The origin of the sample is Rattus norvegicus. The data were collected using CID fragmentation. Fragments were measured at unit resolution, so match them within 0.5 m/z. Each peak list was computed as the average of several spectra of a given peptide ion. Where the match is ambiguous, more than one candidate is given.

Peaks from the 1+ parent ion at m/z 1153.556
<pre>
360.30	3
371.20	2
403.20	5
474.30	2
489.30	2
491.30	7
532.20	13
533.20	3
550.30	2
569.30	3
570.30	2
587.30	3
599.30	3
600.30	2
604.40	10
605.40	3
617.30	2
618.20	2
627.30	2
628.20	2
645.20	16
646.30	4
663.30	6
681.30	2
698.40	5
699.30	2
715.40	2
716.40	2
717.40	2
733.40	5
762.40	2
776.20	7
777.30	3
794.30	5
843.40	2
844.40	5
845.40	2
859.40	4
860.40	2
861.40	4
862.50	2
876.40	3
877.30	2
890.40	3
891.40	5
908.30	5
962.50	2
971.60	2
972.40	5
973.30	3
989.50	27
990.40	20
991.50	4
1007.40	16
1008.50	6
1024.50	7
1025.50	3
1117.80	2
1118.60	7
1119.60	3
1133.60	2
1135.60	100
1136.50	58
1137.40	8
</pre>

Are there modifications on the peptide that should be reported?
None.

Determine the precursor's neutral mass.
M = (m/z − 1.00728) × 1 = 1152.549 Da.

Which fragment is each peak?
604.40 is y5, 1007.40 is b8, 532.20 is b4-H2O, 645.20 is b5-H2O, 890.40 is b7-H2O, 989.50 is b8-H2O, 1135.60 is parent-H2O, 533.20 is b4-H2O M+1, 605.40 is y5 M+1, 646.30 is b5-H2O M+1, 990.40 is b8-H2O M+1, 1008.50 is b8 M+1

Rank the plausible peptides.
EYQELMNVK (confidence 99%)

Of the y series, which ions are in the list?
y5.

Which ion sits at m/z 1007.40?
The peak at m/z 1007.40 comes from b8, that is, the first 8 residues (EYQELMNV), charge 1+.

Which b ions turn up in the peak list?
b8.